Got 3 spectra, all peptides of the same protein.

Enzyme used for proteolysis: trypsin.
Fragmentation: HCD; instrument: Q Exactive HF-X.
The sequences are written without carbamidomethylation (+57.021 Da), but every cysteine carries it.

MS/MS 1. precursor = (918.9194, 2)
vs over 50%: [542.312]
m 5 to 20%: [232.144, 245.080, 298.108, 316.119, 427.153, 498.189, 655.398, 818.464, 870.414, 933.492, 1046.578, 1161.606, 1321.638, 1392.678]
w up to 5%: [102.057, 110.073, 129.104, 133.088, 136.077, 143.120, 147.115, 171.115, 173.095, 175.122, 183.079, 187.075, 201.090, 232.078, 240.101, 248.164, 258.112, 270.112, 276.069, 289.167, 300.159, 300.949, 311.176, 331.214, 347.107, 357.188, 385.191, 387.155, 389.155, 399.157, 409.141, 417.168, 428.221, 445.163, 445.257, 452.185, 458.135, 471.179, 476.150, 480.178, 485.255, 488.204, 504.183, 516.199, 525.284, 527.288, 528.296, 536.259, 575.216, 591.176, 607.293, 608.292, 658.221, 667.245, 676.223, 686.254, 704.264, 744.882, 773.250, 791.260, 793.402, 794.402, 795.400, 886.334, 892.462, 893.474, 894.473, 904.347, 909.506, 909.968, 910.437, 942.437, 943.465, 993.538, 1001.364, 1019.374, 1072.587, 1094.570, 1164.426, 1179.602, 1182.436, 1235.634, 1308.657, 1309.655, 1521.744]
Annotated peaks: a1 102.057; imm. Y 136.077; a2 173.095; y1 175.122; b2-H2O 183.079; internal AD 187.075; b2 201.090; internal AC 232.078; y2 232.144; internal DE 245.080; internal CD 276.069; b3-H2O 298.108; internal PNV 311.176; b3 316.119; y3 331.214; internal ACD 347.107; internal ADEA 387.155; internal CDL 389.155; a4 417.168; b4-H2O 427.153; b4 445.163; y4 445.257; internal DEAC 476.150; a5 488.204; b5-H2O 498.189; internal CDLD 504.183; b5 516.199; y5-NH3 525.284; y5 542.312; y6 655.398; b6-H2O 658.221; b7-H2O 773.250; b7 791.260; y7 818.464; b8-H2O 886.334; b8 904.347; y8 933.492; b9-H2O 1001.364; b9 1019.374; y9 1046.578; y10 1161.606; b10-H2O 1164.426; b10 1182.436; y11 1321.638; y12 1392.678
Peptide call: EADEACDLDYIPNVGR (prob. 0.99)

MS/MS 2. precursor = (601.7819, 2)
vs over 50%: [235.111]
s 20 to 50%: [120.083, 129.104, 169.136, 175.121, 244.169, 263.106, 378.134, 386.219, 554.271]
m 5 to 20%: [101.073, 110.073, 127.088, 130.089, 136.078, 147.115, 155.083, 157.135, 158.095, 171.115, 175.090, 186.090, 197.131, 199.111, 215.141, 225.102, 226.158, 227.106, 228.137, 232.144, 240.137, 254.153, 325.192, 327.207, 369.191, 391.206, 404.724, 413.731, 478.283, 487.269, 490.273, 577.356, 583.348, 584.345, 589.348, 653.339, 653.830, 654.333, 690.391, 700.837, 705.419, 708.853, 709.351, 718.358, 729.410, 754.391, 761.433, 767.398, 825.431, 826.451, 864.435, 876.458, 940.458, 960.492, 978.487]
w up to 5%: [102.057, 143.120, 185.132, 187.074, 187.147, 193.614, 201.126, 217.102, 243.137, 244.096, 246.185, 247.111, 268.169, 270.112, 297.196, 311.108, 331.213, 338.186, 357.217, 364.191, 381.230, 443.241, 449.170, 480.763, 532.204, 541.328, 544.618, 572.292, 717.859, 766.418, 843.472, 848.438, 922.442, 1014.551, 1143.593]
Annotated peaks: imm. F 120.083; y1-H2O 129.104; y1-NH3 130.089; imm. Y 136.078; y1 147.115; y2-H2O 226.158; a2 235.111; y2 244.169; b2 263.106; y3-CH4SO 327.207; internal TVY 364.191; b3 378.134; y3 391.206; b4 449.170; y4-CH4SO 490.273; y4 554.271; y5 653.339; y6-CH4SO 690.391; y6 754.391; y7-CH4SO 761.433; y7 825.431; y8-CH4SO 876.458; y8-H2O 922.442; y8 940.458
Peptide call: DFDATVYM(ox)PK (prob. 0.99)
Further peaks fit a co-eluting peptide: LGPVQYEGNHQVFVGR (3+), giving b2 171.115; y1 175.121; y2 232.144; b3 268.169; y3 331.213; y4 478.283; y5 577.356

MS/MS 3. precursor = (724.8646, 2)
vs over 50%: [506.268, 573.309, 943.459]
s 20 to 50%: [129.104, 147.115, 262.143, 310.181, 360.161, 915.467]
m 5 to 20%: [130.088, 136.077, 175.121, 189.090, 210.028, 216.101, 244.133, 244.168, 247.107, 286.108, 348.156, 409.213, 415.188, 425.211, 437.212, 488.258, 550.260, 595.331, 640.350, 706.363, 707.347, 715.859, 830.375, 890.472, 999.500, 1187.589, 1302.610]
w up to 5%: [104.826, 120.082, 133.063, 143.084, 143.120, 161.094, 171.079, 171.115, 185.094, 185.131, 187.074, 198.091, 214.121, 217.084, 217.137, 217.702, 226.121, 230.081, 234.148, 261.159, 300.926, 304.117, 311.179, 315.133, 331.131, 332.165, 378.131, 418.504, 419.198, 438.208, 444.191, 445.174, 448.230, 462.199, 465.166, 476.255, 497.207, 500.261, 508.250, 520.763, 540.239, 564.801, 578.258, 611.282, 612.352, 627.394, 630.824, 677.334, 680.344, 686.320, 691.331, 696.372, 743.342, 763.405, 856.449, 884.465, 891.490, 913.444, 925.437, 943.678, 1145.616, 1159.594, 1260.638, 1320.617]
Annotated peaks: imm. F 120.082; y1-H2O 129.104; y1-NH3 130.088; y1 147.115; a2 161.094; b2-H2O 171.079; b2 189.090; internal TD 217.084; y2-H2O 244.133; y2 262.143; b3-H2O 286.108; b3 304.117; internal PFD 360.161; y3 409.213; y4-H2O 488.258; y4 506.268; b10++ 520.763; y10-NH3++ 564.801; y10++ 573.309; y11++ 630.824; internal PERGSI 640.350; b6 686.320; prec-H2O++ 715.859; b7 743.342; y7 763.405; b8 830.375; a9 915.467; b9 943.459; y10 1145.616; a11 1159.594; b11 1187.589; y11 1260.638; b12 1302.610
Peptide call: STDPERGSIPFDK (prob. 0.99)

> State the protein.
3-oxoacyl-[acyl-carrier-protein] synthase 2 (fabF, A0A2R7ZZI3, Carnobacterium divergens).

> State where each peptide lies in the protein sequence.
DFDATVYMPK (54-63), STDPERGSIPFDK (210-222), EADEACDLDYIPNVGR (368-383).

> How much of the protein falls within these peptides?
39 of 413 residues covered (9%).